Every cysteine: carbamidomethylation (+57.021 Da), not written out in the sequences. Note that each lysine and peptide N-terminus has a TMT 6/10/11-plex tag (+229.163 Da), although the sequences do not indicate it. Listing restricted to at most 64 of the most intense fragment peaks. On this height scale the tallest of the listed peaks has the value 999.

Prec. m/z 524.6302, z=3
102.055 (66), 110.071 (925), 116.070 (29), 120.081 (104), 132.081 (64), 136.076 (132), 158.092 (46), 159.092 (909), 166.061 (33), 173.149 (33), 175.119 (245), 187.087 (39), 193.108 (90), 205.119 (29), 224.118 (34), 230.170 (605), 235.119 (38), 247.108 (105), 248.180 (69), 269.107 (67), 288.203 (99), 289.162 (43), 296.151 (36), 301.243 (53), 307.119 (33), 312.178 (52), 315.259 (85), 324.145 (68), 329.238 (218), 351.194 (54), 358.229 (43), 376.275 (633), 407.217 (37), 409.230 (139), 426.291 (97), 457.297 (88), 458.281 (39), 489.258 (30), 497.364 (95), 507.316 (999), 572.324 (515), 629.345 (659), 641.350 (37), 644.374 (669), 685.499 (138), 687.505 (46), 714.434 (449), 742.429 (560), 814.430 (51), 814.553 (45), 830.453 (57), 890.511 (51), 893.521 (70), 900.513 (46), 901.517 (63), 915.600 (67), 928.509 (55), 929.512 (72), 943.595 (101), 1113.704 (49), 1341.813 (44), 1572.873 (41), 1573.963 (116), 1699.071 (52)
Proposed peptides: {"LNDGLWHMK": "99%"}
PTMs: only the fixed ones
Precursor error: -0.5 ppm
Explained intensity: 70%
Bonds covered: 7 of 8
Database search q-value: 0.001
Observed mass: 1570.869 Da
Residues the ladder does not order: L1-N2
Annotation: 376.275 [y1] | 507.316 [y2] | 644.374 [y3] | 830.453 [y4] | 457.297 [b2] | 572.324 [b3] | 629.345 [b4] | 742.429 [b5] | 928.509 [b6] | 407.217 [y4-NH3^2] | 315.259 [a1] | 714.434 [a5] | 900.513 [a6] | 269.107 [HM internal] | 296.151 [WH-CO internal] | 324.145 [WH internal] | 110.071 [Imm-H] | 159.092 [Imm-W] | 230.170 [intact tag]

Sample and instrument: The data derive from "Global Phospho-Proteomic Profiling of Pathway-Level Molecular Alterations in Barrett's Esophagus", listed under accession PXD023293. Sampled organism(s): Homo sapiens. Recorded for this sample: material: esophageal biopsy; multiplexed: Barrett's esophagus, paired adjacent normal and non-Barrett's control biopsies. Proteins were proteolysed with trypsin. Analysis was carried out on Q Exactive HF-X. Multiply charged fragments may be listed at their singly charged m/z, since the data were charge-deconvoluted.